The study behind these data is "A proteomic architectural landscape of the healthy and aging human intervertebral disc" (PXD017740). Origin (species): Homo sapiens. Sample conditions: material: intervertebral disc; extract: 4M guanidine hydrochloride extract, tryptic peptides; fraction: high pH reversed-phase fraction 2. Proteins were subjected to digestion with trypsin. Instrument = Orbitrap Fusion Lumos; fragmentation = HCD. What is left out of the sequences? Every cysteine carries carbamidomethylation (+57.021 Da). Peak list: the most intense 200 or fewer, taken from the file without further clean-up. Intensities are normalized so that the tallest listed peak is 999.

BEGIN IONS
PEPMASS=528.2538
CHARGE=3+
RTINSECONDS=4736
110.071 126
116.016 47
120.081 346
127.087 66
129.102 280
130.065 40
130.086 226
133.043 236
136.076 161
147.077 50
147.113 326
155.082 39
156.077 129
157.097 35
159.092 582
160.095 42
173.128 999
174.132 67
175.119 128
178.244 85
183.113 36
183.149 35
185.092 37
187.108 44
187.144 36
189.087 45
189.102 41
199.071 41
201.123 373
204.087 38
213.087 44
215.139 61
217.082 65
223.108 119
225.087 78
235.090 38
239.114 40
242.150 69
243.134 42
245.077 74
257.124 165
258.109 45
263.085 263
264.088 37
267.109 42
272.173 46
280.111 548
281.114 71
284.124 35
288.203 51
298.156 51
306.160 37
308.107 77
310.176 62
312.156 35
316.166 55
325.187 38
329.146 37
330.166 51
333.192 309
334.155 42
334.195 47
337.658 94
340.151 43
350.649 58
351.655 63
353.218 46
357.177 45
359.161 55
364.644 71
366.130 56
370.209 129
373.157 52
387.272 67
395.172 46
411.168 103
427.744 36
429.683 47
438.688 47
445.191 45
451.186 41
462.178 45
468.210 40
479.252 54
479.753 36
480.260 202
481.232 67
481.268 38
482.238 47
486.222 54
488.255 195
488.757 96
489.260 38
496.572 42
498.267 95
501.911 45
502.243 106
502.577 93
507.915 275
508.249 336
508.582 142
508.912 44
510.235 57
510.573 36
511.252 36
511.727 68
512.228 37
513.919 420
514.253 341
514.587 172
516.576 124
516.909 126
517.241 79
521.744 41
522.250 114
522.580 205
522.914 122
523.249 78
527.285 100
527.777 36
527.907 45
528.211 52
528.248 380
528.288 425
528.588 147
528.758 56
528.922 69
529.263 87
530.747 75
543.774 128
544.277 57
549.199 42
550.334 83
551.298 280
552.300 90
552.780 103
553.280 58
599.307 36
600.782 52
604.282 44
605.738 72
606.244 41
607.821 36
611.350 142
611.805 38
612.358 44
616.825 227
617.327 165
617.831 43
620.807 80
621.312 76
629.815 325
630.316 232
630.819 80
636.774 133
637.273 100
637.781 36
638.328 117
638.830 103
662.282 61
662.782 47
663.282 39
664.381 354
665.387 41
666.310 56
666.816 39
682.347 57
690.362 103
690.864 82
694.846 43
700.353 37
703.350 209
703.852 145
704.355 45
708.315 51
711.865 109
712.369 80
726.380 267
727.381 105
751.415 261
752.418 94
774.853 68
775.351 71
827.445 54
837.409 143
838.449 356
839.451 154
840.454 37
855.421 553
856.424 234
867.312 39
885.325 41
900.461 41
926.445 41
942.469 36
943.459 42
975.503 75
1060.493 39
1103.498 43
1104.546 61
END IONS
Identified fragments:
147.113 y1 +K
333.192 y2 +W
480.260 y3 +F
551.298 y4 +A
664.381 y5 +L
751.415 y6 +S
838.449 y7 +S
975.503 y8 +H
488.255 y8^2
1104.546 y9 +E
552.780 y9^2
638.328 y10^2 +K(+43.01)
711.865 y11^2 +F
308.107 b2 +CF
373.157 b5^2 +K(+43.01)EH
1103.498 b9
129.102 y1-18
130.086 y1-17
316.166 y2-17
479.252 y8-18^2
543.774 y9-18^2
629.815 y10-17^2
703.350 y11-17^2
462.178 b3-17
364.644 b5-17^2
451.186 b7-18^2
133.043 a1
280.111 a2
522.250 precursor-18^3
522.580 precursor-17^3
173.128 int. SL-28
183.113 int. SL-18
201.123 int. SL
239.114 int. EH-28
267.109 int. EH
306.160 int. FW-28
334.155 int. FW
110.071 imm. H
120.081 imm. F
159.092 imm. W
160.095 imm. W M+1
174.132 int. SL-28 M+1
281.114 a2 M+1
334.195 y2 M+1
479.753 y8-18^2 M+1
488.757 y8^2 M+1
489.260 y8^2 M+2
522.914 precursor-17^3 M+1
523.249 precursor-17^3 M+2
544.277 y9-18^2 M+1
552.300 y4 M+1
553.280 y9^2 M+1
630.316 y10-17^2 M+1
630.819 y10-17^2 M+2
638.830 y10^2 M+1
665.387 y5 M+1
703.852 y11-17^2 M+1
704.355 y11-17^2 M+2
712.369 y11^2 M+1
752.418 y6 M+1
839.451 y7 M+1
840.454 y7 M+2
Hits: {"CFK(+43.01)EHSSLAFWK": "90%"}
Formula: C73H103N19O19S
Theoretical neutral mass: 1581.7398 Da
Mass error: -0.2 ppm
Intensity explained: 45%
Precursor neutral mass: 1581.740 Da
Order not fixed by the main ion series: none